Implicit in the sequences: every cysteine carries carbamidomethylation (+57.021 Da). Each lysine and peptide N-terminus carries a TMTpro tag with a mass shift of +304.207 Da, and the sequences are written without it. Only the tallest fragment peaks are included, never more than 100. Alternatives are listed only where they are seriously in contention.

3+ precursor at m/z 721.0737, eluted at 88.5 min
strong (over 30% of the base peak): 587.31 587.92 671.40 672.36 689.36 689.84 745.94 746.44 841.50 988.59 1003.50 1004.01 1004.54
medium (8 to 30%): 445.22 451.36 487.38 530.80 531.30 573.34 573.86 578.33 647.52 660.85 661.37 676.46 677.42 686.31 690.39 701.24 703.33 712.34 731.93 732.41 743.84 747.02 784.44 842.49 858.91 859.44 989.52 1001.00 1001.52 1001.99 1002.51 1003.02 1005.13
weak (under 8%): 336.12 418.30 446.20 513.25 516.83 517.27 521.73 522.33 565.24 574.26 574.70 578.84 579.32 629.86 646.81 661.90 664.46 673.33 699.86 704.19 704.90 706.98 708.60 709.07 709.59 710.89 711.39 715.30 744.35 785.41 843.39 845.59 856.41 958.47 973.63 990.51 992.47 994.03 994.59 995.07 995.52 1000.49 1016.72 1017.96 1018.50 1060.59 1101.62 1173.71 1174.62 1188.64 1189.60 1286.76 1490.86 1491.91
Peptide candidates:
1. RPSSLQSLFGLPEAAGAR	0.99
Precursor mass error: +0.8 ppm
Intensity explained: 41%
Backbone bonds with an ion: 9 of 17
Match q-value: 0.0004
Protein's organism: Homo sapiens
Order not shown by the fragments: R1-S4, P12-E13, A14-R18
Fragment assignments: 445.22 y5, 671.40 y7, 784.44 y8, 841.50 y9, 988.59 y10, 1101.62 y11, 1188.64 y12, 732.41 b4, 845.59 b5, 973.63 b6, 487.38 b6(2+), 1060.59 b7, 530.80 b7(2+), 1173.71 b8, 587.31 b8(2+), 661.37 b9(2+), 689.36 b10(2+), 1490.86 b11, 745.94 b11(2+), 858.91 b13(2+), 446.20 y5+i, 672.36 y7+i, 785.41 y8+i, 842.49 y9+i, 989.52 y10+i, 1189.60 y12+i

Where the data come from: Taxonomy: Homo sapiens. enzyme=trypsin. Peptides were fragmented with CID. Fragment m/z values are accurate only to about 0.5.